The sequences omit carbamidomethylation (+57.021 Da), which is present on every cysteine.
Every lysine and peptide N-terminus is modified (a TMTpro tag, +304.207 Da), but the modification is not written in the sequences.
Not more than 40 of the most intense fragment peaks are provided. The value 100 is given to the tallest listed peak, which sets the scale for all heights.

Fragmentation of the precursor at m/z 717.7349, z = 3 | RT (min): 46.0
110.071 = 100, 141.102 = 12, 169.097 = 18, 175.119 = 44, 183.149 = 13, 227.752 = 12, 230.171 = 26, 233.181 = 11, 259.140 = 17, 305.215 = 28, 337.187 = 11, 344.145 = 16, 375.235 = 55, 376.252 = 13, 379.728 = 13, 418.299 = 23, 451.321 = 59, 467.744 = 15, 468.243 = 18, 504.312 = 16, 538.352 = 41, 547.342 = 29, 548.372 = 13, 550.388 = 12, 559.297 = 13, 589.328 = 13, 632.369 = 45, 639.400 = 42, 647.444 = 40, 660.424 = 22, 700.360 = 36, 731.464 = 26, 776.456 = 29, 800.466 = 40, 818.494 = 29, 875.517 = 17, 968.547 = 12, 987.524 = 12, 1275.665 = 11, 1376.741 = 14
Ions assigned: 451.321 is y1+, 538.352 is y2+, 639.400 is y3+, 776.456 is y4+, 418.299 is b1+, 547.342 is b2+, 660.424 is b3+, 731.464 is b4+, 818.494 is b5+, 379.728 is y4-H2O++, 110.071 is immonium H, 305.215 is tag ion
Shortlist:
1) LEIASLSNQDHTSK	secure
PTMs: only the fixed ones | Molecular formula: C80[13C]14H157N21[15N]4O31 | Calculated mass: 2150.1828 Da | Mass error: +0.0 ppm | Intensity explained: 43% | Protein: eIF-2-alpha kinase GCN2 (EIF2AK4, Q9P2K8) | Organism: Homo sapiens | Residues whose order the peaks leave open: L6-D10

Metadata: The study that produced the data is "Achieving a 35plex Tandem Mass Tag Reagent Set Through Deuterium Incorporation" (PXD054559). Sample origin: Homo sapiens. The sample: material: cells. The digesting enzyme was trypsin. Method used for fragmentation: HCD.